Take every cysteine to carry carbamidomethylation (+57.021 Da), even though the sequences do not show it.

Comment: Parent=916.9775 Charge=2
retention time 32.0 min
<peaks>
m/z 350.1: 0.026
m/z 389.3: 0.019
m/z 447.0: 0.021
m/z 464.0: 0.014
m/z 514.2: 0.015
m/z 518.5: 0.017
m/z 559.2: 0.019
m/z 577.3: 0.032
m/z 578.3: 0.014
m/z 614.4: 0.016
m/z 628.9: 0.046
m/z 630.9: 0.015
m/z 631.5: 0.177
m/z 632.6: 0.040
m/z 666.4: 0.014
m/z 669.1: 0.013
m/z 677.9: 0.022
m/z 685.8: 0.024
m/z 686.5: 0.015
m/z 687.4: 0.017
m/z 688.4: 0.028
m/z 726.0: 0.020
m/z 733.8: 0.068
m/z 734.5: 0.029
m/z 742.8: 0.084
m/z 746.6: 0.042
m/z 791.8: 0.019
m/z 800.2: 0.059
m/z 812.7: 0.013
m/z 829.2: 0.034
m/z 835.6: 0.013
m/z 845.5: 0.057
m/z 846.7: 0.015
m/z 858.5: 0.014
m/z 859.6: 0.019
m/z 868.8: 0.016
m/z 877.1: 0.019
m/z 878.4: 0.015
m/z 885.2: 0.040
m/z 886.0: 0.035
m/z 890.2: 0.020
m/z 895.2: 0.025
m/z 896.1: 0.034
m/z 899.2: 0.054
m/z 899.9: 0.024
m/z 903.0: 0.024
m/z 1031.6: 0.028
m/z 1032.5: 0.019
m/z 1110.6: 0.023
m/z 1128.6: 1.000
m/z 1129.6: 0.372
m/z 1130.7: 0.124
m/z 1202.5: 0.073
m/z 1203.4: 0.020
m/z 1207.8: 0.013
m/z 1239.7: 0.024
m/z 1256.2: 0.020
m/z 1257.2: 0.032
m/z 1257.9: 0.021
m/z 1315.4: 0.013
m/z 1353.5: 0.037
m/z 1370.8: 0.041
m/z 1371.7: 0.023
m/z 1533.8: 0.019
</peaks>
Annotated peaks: y10 = 1128.6, y10 iso1 = 1129.6, y5 = 631.5, y13(2+) = 742.8, b11 = 1202.5, y14(2+) = 800.2, y7 = 845.5, y11(2+) = 628.9, y6 = 746.6, y12 = 1370.8, y5 iso1 = 632.6, b5 = 577.3, b6-NH3 = 688.4, y9 = 1031.6, b3 = 350.1, y11-NH3 = 1239.7, y12(2+) = 685.8, y10-H2O = 1110.6, y12 iso1 = 1371.7, b11 iso1 = 1203.4, y9 iso1 = 1032.5, y3 = 389.3, y7 iso1 = 846.7, b5 iso1 = 578.3
Peptide: SFDINKPGEVDIETLR [near certain]
PTMs: none; Calculated mass: 1831.9316 Da; Error: +4.8 ppm; Backbone bonds with an ion: 10 of 15; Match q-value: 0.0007; Source protein: protein-synthesizing GTPase (Tb11.01.4830, Q382L1); Observed mass: 1831.940 Da

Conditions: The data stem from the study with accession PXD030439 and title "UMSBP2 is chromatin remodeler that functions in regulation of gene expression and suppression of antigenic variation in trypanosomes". Sample source (organism): Trypanosoma brucei. Digested with trypsin. Which instrument and fragmentation? LTQ Orbitrap and CID. Fragments were measured at unit resolution, so match them within 0.5 m/z.